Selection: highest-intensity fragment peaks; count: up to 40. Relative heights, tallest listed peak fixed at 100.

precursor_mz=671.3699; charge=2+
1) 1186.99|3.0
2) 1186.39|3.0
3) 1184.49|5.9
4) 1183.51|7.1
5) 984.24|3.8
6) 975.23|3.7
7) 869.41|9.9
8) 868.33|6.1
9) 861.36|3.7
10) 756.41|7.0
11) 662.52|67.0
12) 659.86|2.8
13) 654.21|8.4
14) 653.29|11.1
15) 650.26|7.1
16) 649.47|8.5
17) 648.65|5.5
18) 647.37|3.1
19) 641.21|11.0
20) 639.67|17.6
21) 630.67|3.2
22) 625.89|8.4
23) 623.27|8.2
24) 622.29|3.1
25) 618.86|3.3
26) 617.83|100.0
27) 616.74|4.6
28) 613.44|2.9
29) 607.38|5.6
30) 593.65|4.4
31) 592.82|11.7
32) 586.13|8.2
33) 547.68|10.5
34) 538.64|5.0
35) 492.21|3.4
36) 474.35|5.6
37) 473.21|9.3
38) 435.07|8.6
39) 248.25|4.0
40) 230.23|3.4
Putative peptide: (tmt)-HNPNHQLPR [favoured]
Observed mass: 1340.725 Da
Ions assigned:
| m/z | ion |
|---|---|
| 861.36 | y7+ |
| 662.52 | precursor-H2O++ |

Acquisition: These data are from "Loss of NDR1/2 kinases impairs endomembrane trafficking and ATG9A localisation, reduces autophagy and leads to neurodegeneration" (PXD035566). Organism: Mus musculus. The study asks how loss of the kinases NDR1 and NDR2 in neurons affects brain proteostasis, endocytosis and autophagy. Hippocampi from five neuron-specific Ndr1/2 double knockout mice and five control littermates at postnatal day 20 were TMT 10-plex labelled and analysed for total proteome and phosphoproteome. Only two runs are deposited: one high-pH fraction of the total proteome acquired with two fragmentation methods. The sample: strain: C57BL/6J background; material: hippocampus; time: postnatal day 20; extract: total proteome (phospho-enrichment flow-through), high-pH reversed-phase fraction; tmt mix: 5 control and 5 Ndr1/2 double knockout hippocampi; fraction: high-pH fraction 4. Proteolytic enzyme: trypsin. Which instrument and fragmentation? Orbitrap Eclipse and CID. Fragment m/z values are accurate only to about 0.5.